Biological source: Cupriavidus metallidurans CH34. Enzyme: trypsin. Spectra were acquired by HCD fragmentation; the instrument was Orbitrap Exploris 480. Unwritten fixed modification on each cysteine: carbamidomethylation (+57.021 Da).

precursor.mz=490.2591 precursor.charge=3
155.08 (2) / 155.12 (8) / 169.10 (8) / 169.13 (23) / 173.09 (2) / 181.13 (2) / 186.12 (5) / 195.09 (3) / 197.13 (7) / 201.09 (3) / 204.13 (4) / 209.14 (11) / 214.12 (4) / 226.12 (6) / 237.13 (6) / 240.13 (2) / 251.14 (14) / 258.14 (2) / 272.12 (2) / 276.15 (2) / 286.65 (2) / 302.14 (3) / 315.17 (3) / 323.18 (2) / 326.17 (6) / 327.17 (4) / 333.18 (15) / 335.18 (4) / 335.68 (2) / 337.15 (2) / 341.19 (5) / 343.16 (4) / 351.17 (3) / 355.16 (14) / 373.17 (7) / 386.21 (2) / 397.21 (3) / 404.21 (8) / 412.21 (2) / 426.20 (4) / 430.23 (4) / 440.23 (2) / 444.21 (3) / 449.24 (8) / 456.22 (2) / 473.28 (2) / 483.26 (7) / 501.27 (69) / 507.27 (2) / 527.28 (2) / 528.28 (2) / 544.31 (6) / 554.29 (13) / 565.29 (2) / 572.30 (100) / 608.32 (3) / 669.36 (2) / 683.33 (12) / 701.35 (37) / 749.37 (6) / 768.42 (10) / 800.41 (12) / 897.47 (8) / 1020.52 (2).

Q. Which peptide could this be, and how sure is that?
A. KTEAAAPVEAPAGEK
ID confidence: firm, 99%

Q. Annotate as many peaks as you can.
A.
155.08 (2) unknown / 155.12 (8) unknown / 169.10 (8) internal-AP / 169.13 (23) internal-PV-CO / 173.09 (2) internal-EA-CO / 181.13 (2) unknown / 186.12 (5) unknown / 195.09 (3) unknown / 197.13 (7) internal-PV / 201.09 (3) internal-EA / 204.13 (4) unknown / 209.14 (11) unknown / 214.12 (4) internal-AAA / 226.12 (6) internal-PAG / 237.13 (6) unknown / 240.13 (2) internal-AAP / 251.14 (14) b_5++ / 258.14 (2) y_2-H2O / 272.12 (2) internal-EAA / 276.15 (2) y_2 / 286.65 (2) b_6++ / 302.14 (3) internal-TEA / 315.17 (3) y_3-H2O / 323.18 (2) unknown / 326.17 (6) b_7-H2O++ / 327.17 (4) unknown / 333.18 (15) y_3 / 335.18 (4) b_7++ / 335.68 (2) unknown / 337.15 (2) unknown / 341.19 (5) unknown / 343.16 (4) internal-EAAA / 351.17 (3) y_7++ / 355.16 (14) internal-PAGE / 373.17 (7) internal-TEAA / 386.21 (2) y_4-H2O / 397.21 (3) internal-APVE / 404.21 (8) y_4 / 412.21 (2) b_4-H2O / 426.20 (4) unknown / 430.23 (4) b_4 / 440.23 (2) b_9-H2O++ / 444.21 (3) unknown / 449.24 (8) b_9++ / 456.22 (2) unknown / 473.28 (2) unknown / 483.26 (7) b_5-H2O / 501.27 (69) b_5 / 507.27 (2) unknown / 527.28 (2) unknown / 528.28 (2) unknown / 544.31 (6) a_6 / 554.29 (13) b_6-H2O / 565.29 (2) internal-PVEAPA / 572.30 (100) b_6 / 608.32 (3) unknown / 669.36 (2) b_7 / 683.33 (12) y_7-H2O / 701.35 (37) y_7 / 749.37 (6) unknown / 768.42 (10) b_8 / 800.41 (12) y_8 / 897.47 (8) b_9 / 1020.52 (2) unknown.

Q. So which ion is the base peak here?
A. m/z 572.30 is assigned as b_6, that is, the first 6 residues (KTEAAA), charge 1+.

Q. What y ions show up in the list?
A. y2, y3, y4, y7 and y8.